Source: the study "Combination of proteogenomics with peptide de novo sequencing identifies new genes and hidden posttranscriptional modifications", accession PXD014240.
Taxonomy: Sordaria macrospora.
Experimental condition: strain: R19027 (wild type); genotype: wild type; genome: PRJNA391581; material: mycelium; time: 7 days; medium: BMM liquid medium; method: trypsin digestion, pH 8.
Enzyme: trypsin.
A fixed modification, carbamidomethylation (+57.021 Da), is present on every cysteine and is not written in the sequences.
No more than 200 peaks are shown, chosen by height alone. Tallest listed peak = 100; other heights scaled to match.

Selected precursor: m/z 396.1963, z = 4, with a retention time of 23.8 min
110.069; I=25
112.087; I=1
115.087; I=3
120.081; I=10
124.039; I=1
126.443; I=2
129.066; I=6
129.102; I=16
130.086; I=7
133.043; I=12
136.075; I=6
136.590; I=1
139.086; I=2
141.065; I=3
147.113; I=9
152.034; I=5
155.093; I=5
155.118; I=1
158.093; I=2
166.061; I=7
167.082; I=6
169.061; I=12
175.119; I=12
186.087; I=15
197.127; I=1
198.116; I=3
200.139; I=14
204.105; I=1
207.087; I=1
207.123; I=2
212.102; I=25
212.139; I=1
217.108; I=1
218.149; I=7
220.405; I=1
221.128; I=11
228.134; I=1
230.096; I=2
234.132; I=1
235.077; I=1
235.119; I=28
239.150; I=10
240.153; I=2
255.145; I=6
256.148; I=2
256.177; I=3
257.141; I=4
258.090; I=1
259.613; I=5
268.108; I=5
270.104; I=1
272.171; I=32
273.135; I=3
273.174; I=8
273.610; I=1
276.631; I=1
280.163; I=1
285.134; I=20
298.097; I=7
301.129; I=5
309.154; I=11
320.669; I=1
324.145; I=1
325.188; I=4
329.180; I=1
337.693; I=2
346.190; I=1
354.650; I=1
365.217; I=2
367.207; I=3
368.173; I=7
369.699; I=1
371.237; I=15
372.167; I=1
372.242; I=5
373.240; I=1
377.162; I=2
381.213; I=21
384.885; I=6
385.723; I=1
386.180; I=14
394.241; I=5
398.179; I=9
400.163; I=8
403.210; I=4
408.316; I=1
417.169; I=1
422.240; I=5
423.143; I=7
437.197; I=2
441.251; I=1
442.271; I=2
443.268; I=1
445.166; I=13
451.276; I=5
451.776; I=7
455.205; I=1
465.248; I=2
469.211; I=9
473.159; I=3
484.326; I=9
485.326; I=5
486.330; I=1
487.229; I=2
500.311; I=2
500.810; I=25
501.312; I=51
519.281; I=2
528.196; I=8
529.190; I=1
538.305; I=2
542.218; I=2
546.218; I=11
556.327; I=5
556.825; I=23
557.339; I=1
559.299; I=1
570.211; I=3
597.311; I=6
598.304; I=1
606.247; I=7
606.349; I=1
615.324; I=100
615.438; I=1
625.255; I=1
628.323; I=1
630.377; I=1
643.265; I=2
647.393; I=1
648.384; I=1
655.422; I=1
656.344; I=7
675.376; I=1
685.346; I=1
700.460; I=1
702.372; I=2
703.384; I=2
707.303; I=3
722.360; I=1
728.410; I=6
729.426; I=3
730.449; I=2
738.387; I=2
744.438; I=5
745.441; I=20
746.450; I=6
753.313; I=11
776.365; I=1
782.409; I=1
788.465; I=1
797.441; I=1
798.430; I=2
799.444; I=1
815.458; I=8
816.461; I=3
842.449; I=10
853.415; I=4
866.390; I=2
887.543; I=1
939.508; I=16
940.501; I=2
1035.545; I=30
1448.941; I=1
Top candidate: TFHCPPNIPHYAK
Assignment confidence: 99%
Could also be: none
Bonds covered: 9 of 12; Protein match: Methionine aminopeptidase (SMACR_05865, A0A8S8ZI59); Observed mass: 1580.756 Da; Residues whose order the peaks leave open: T1-H3, P9-H10
Assignments: 110.069: immonium H; 120.081: immonium F; 129.102: y1-H2O; 130.086: y1-NH3; 133.043: immonium C(cam); 136.075: immonium Y; 147.113: y1; 200.139: y2-H2O; 218.149: y2; 221.128: a2; 273.610: b4^2+; 309.154: int(PPN); 325.188: int(PNI); 346.190: y9^3+; 368.173: b3-H2O; 372.167: int(HYA); 381.213: y3; 386.180: b3; 398.179: int(PHY); 422.240: int(PPNI); 445.166: int(FHC); 528.196: b4-H2O; 542.218: int(FHCP); 546.218: b4; 559.299: int(PNIPH); 598.304: y5-NH3; 615.324: y5; 625.255: b5-H2O; 643.265: b5; 722.360: int(PNIPHY); 728.410: y6; 842.449: y7; 939.508: y8